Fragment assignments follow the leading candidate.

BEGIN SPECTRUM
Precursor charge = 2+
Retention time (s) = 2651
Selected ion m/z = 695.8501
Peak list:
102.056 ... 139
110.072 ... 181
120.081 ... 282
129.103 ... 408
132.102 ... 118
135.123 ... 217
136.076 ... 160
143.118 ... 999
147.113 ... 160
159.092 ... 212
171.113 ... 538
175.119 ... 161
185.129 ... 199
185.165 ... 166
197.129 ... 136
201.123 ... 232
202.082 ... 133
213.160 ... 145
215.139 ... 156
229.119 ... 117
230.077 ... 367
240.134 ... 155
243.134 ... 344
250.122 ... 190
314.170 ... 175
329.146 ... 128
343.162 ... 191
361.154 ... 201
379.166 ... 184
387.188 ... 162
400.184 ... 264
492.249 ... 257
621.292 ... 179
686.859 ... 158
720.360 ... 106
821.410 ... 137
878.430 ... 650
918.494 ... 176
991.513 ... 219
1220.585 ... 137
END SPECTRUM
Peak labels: {"y1 +K": 147.113, "y2 +C": 250.122, "y3 +E": 379.166, "y4 +I": 492.249, "y5 +E": 621.292, "y6 +V": 720.360, "y7 +T": 821.410, "y8 +G": 878.430, "y9 +L": 991.513, "y11 +ND": 1220.585, "b2 +AV": 171.113, "b4 +ND": 400.184, "y1-H2O": 129.103, "y3-H2O": 361.154, "a2": 143.118, "TV internal": 201.123, "ND-CO internal": 202.082, "EI-CO internal": 215.139, "DL internal": 229.119, "ND internal": 230.077, "EI internal": 243.134, "VND internal": 329.146, "NDL internal": 343.162, "DLGT internal": 387.188, "imm(E)": 102.056}
Suggested sequence: AVNDLGTVEIECK
Match confidence: 99%
Other candidates: none in contention
Modifications: none
Chemical formula: C58H99N15O22S
Calculated monoisotopic mass: 1389.6810 Da
Backbone bonds with an ion: 10 of 12
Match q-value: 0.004
Source protein: Myosin-binding protein C, slow-type (Mybpc1, A0A571BEN1)
Protein's organism: Mus musculus
Residues whose order the peaks leave open: A1-V2, N3-D4

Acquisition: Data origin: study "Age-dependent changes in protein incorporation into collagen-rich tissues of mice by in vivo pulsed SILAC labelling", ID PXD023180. Species sampled: Mus musculus. Sample conditions: treatment: pulsed SILAC heavy lysine diet. The protein sample was treated with trypsin for digestion. The method of fragmentation was HCD.